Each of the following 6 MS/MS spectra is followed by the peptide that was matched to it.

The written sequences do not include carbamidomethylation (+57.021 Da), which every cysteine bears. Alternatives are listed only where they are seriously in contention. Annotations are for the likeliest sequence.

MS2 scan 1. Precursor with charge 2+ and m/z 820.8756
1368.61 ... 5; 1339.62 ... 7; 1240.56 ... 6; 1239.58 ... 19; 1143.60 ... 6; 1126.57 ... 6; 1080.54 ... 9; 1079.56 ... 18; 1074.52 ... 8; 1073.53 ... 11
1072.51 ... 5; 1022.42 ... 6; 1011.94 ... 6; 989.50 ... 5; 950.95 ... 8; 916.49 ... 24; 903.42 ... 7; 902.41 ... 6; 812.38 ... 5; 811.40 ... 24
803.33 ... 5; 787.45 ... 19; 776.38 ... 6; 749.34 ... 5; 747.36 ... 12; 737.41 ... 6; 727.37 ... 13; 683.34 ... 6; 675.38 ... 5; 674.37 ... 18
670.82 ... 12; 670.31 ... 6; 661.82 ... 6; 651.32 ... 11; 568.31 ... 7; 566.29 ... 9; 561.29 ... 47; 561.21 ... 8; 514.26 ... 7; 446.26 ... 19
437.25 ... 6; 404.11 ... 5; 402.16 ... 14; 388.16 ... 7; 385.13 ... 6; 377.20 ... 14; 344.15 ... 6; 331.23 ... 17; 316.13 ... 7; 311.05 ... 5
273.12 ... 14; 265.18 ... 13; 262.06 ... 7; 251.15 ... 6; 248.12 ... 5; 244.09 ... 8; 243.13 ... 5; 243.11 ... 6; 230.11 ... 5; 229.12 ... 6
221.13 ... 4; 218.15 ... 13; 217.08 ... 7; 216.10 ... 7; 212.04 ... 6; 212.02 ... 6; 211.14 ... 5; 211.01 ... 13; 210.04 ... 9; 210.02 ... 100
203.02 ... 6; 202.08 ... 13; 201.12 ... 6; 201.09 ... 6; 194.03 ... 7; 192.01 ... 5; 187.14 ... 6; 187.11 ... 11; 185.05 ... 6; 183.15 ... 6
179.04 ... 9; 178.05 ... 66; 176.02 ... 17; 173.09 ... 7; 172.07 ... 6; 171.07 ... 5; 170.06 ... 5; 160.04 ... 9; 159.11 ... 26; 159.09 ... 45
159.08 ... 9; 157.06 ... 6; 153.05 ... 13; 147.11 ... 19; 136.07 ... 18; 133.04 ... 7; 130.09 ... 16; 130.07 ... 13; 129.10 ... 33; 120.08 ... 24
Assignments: 129.10 [y1-18]; 130.09 [y1-17]; 133.04 [immonium C(cam)]; 136.07 [immonium Y]; 147.11 [y1]; 159.08 [b2]; 201.12 [y2-17]; 218.15 [y2]; 273.12 [b3]; 331.23 [y3]; 385.13 [b4-17]; 402.16 [b4]; 446.26 [y4]; 561.29 [y5]; 674.37 [y6]; 787.45 [y7]; 916.49 [y8]; 1079.56 [y9]; 1239.58 [y10]; 1368.61 [y11]
What it could be:
#1 TGNECYELLN(+0.98)DLAK [99%]
Elemental formula: C69H109N17O27S
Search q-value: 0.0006
Measured neutral mass: 1639.737 Da

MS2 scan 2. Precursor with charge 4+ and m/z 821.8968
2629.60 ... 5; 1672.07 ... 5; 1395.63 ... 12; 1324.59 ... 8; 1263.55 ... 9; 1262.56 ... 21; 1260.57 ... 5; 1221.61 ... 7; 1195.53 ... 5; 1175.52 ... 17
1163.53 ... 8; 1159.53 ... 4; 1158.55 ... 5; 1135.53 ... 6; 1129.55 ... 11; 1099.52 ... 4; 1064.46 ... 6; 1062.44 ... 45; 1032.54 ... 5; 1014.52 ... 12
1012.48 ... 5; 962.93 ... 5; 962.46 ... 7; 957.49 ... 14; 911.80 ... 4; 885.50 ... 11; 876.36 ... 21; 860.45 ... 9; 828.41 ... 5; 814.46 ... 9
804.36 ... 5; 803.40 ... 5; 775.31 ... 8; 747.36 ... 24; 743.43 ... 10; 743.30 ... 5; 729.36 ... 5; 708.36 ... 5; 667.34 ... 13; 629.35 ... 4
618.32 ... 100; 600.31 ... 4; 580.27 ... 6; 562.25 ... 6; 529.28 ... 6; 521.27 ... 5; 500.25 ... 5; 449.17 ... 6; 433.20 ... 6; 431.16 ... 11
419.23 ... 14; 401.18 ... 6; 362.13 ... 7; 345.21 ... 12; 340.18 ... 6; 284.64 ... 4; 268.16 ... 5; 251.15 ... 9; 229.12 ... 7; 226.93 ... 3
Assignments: 268.16 [internal-GPL]; 340.18 [internal-PLE]; 401.18 [internal-PTMA]; 500.25 [internal-PTMAV]; 521.27 [y5]; 600.31 [y6-18]; 618.32 [y6]; 729.36 [y7-18]; 747.36 [y7]; 860.45 [y8]; 957.49 [y9]; 962.46 [b18^2]; 1014.52 [y10]; 1064.46 [b10-18]; 1129.55 [y11]; 1163.53 [b22^2]; 1195.53 [b11]; 1260.57 [y12]; 1324.59 [b12]; 1395.63 [b13]
What it could be:
#1 ASSSKSEFEELEAKPTMAVMDGPLEPSSTAR isolated at M+2 [90%]
Elemental formula: C138H224N36O52S2
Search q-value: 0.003
Measured neutral mass: 3283.558 Da (M+2 peak)

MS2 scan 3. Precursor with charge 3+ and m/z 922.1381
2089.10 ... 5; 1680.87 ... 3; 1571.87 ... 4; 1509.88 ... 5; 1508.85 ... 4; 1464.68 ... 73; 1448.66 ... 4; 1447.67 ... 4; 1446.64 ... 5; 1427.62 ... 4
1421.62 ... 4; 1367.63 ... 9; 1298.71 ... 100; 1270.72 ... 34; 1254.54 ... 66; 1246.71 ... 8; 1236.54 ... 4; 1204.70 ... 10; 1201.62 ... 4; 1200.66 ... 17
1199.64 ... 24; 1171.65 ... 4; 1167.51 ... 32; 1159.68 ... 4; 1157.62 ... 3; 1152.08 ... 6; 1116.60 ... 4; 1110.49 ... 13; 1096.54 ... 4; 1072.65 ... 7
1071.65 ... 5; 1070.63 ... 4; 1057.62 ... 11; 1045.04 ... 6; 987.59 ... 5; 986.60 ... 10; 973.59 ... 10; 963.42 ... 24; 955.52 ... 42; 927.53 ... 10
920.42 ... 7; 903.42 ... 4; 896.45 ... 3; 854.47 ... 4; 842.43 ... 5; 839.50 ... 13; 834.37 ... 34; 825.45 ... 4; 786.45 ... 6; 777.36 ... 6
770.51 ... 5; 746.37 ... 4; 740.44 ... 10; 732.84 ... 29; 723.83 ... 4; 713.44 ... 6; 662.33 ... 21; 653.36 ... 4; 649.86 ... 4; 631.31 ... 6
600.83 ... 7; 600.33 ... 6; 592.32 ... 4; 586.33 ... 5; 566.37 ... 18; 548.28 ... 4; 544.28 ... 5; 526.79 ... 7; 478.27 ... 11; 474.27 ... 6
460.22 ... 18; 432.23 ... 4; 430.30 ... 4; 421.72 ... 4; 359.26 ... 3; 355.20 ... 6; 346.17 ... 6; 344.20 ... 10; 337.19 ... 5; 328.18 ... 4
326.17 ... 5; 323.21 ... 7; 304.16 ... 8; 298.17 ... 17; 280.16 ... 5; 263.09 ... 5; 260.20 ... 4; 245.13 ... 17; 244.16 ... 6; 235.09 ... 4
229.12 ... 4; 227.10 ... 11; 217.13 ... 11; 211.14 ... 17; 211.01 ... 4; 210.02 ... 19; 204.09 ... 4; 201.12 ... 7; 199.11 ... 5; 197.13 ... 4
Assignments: 235.09 [a2]; 260.20 [y2]; 263.09 [b2]; 359.26 [y3]; 430.30 [y4]; 770.51 [y7]; 920.42 [b8]; 986.60 [y9]; 1057.62 [y10]; 1204.70 [y11]; 1427.62 [b13-18]
What it could be:
#1 MMAETVKEPPEDSLFASELNLAVLK isolated at M+2 [85%]
Elemental formula: C122H200N28O40S2
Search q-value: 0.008
Measured neutral mass: 2763.392 Da (M+2 peak)

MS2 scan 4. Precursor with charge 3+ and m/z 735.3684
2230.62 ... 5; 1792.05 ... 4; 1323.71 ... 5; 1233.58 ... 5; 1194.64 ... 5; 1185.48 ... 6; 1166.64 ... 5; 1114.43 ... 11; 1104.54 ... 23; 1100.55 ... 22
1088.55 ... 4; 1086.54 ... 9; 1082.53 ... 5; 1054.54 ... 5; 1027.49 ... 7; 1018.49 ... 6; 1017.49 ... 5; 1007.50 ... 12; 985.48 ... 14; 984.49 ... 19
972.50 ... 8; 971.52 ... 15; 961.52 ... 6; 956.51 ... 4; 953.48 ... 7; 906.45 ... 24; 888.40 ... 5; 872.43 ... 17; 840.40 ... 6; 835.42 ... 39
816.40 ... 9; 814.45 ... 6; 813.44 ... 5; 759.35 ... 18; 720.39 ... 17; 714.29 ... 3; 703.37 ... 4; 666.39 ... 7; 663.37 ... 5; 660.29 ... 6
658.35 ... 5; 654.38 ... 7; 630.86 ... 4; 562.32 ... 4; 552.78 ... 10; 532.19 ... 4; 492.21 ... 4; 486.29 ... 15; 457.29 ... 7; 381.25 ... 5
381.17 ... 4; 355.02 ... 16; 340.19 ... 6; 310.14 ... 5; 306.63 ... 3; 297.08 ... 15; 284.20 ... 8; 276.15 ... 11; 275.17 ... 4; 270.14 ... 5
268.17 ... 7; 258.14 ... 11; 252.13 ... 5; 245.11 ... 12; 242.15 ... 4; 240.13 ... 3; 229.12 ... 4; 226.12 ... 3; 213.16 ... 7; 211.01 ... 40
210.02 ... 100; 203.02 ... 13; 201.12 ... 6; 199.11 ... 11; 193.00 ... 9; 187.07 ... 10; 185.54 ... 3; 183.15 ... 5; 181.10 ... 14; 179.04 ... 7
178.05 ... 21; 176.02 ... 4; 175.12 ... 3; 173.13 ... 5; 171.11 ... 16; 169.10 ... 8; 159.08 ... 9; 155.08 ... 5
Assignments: 159.08 [a2]; 187.07 [b2]; 252.13 [internal-PTA-18]; 258.14 [y2-17]; 270.14 [internal-PTA]; 275.17 [y2]; 457.29 [y4-18]; 532.19 [b5]; 552.78 [y11^2]; 562.32 [y5]; 660.29 [b6]; 663.37 [y6]; 703.37 [y7-17]; 720.39 [y7]; 759.35 [b7]; 835.42 [y8]; 872.43 [b8]; 906.45 [y9]; 953.48 [b9-18]; 971.52 [b9]; 1007.50 [y10]; 1082.53 [b10-18]; 1086.54 [y11-18]; 1100.55 [b10]; 1104.54 [y11]; 1233.58 [y12]
What it could be:
#1 GEEDTKVIVEPTAN(+0.98)GTSSLQK [99%]
Elemental formula: C92H154N24O38
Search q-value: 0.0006
Measured neutral mass: 2203.083 Da

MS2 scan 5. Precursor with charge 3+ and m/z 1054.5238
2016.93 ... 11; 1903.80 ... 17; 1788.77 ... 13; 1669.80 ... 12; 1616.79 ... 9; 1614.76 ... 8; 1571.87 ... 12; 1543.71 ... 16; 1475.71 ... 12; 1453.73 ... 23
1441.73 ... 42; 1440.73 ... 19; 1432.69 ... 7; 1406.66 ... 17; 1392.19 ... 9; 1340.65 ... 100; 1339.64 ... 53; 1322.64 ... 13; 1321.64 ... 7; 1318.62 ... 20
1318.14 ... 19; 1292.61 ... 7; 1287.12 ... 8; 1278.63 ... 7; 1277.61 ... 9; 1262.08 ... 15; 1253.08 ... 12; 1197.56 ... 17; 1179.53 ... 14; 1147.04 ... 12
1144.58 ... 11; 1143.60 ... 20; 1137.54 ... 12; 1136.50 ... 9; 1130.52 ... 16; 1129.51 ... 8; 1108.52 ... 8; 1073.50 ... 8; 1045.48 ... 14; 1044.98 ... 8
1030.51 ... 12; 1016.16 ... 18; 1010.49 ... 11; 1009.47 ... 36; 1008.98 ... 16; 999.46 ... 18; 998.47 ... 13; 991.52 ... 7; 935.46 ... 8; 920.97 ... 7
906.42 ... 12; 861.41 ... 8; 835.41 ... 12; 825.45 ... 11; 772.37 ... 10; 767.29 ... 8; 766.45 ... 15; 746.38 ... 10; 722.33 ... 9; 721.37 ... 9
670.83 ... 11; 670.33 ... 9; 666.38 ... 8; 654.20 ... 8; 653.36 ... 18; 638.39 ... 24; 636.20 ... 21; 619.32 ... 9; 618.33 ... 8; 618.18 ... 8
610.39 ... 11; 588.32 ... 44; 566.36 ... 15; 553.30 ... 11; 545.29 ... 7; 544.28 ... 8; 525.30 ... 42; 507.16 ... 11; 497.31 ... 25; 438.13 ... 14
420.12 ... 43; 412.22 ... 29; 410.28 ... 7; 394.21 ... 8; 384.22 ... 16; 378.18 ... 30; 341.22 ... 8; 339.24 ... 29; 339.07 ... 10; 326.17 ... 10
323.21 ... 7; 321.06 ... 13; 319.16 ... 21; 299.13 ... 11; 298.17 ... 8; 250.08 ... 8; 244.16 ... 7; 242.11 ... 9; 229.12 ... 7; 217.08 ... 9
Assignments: 242.11 [internal-PSG]; 250.08 [y2]; 298.17 [b3]; 299.13 [internal-PSGG]; 339.24 [internal-PLK]; 341.22 [internal-GGLL]; 378.18 [y3]; 384.22 [a5]; 394.21 [b5-18]; 410.28 [internal-PLKA]; 412.22 [b5]; 497.31 [a6]; 525.30 [b6]; 588.32 [y5]; 610.39 [a7]; 638.39 [b7]; 746.38 [y7]; 766.45 [b8]; 772.37 [y13^2]; 906.42 [y8]; 1008.98 [y18^2]; 1009.47 [y18^2+i]; 1016.16 [y28^3]; 1073.50 [y19^2]; 1143.60 [b11]; 1147.04 [y20^2]; 1179.53 [y10]; 1197.56 [y21^2]; 1253.08 [y22-17^2]; 1277.61 [b24-18^2]; 1292.61 [y11]; 1318.14 [y23^2]; 1406.66 [y12]; 1543.71 [y13]; 1614.76 [y14]; 2016.93 [y18]
What it could be:
#1 IPSGGLLQTFEPSAFAHNICLCGTPLKAC isolated at M+2 [98%]
Elemental formula: C139H219N37O41S3
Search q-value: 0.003
Measured neutral mass: 3160.550 Da (M+2 peak)

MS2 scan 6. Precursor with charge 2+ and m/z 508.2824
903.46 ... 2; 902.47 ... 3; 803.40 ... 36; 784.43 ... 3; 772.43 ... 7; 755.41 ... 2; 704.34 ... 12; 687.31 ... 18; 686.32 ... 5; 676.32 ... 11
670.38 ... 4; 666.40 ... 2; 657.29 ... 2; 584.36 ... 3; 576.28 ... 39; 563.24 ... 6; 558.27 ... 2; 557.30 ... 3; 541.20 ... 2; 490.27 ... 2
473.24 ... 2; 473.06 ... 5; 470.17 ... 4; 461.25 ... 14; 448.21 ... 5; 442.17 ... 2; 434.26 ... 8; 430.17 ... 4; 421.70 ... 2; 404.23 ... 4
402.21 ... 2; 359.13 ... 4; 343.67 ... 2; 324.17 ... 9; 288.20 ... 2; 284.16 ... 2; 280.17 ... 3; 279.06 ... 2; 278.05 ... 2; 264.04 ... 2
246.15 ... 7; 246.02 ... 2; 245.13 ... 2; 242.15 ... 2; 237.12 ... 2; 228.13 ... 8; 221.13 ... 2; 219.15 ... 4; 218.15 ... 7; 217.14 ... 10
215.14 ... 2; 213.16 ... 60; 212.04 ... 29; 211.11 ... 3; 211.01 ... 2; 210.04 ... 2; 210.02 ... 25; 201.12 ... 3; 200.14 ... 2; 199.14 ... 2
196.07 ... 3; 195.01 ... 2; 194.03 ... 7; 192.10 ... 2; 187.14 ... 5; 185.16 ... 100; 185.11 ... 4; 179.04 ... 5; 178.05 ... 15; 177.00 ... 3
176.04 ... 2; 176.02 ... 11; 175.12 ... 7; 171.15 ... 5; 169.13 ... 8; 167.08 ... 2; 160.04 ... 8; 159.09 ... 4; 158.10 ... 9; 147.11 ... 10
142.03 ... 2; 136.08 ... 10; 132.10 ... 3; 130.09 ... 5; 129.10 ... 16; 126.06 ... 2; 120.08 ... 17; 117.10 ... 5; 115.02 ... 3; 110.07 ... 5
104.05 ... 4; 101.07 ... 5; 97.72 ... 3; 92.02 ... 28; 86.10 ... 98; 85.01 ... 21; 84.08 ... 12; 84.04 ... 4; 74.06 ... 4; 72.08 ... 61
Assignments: 72.08 [immonium V]; 84.04 [immonium Q-17]; 84.08 [immonium K-17]; 86.10 [immonium L/I]; 101.07 [immonium Q]; 129.10 [y1-18]; 130.09 [y1-17]; 147.11 [y1]; 159.09 [immonium W]; 171.15 [internal-VV-28]; 185.16 [a2]; 199.14 [internal-VV]; 200.14 [y2-18]; 201.12 [y2-17]; 213.16 [b2]; 218.15 [y2]; 228.13 [internal-VQ]; 359.13 [internal-N(+0.98)GW]; 402.21 [y7^2]; 404.23 [y3]; 430.17 [internal-N(+0.98)GWA]; 461.25 [y4]; 576.28 [y5]; 687.31 [y6-17]; 704.34 [y6]; 803.40 [y7]; 902.47 [y8]
What it could be:
#1 LVVQN(+0.98)GWAK [99%]
Elemental formula: C47H74N12O13
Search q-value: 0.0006
Measured neutral mass: 1014.550 Da

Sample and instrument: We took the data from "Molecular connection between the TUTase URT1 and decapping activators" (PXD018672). The biological source of the sample is Arabidopsis thaliana. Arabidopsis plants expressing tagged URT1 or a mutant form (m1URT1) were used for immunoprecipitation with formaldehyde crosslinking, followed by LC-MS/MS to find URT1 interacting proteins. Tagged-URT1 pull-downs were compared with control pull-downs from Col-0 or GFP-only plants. The digesting enzyme was trypsin.